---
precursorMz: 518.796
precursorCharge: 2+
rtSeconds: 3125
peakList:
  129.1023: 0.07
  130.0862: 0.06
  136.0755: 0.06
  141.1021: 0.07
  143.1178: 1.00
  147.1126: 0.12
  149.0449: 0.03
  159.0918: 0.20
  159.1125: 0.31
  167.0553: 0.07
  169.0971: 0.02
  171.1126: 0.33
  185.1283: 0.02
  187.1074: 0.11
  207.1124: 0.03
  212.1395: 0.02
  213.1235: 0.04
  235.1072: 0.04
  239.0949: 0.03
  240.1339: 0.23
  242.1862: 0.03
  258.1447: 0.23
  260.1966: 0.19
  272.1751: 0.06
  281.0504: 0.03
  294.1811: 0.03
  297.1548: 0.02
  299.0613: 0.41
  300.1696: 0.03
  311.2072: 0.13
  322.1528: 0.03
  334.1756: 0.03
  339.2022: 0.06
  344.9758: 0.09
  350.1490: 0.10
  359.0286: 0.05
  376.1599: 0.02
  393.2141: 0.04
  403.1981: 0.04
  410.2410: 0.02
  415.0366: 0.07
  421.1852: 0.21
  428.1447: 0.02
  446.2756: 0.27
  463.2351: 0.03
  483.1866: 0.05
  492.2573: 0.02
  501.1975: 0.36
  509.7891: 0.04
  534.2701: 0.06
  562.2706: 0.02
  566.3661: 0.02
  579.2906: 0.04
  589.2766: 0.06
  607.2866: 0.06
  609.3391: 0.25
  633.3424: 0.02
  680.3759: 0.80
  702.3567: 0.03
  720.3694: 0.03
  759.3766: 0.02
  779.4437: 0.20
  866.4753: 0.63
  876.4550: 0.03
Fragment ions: 147.1126 y1 +K | 260.1966 y2 +L | 446.2756 y3 +W | 609.3391 y4 +Y | 680.3759 y5 +A | 779.4437 y6 +V | 866.4753 y7 +S | 171.1126 b2 +GL | 258.1447 b3 +S | 129.1023 y1-H2O | 130.0862 y1-NH3 | 242.1862 y2-H2O | 240.1339 b3-H2O | 339.2022 b4-H2O | 410.2410 b5-H2O | 759.3766 b7-H2O | 143.1178 a2 | 509.7891 precursor-H2O 2+ | 159.1125 int. SV-CO | 169.0971 int. SV-H2O | 187.1074 int. SV | 207.1124 int. AY-CO | 235.1072 int. AY | 272.1751 int. WL-CO | 300.1696 int. WL | 322.1528 int. YW-CO | 334.1756 int. VAY | 350.1490 int. YW | 421.1852 int. AYW | 463.2351 int. YWL | 534.2701 int. AYWL | 136.0755 imm Y | 159.0918 imm W
Best hit: GLSVAYWLK
Reliability: 99%
Competing matches: n/a
Mods: none
Formula: C51H77N11O12
Calculated monoisotopic mass: 1035.5753 Da
Organism: Homo sapiens
Neutral mass: 1035.577 Da

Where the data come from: Sample: Homo sapiens. Fragmentation was done with HCD.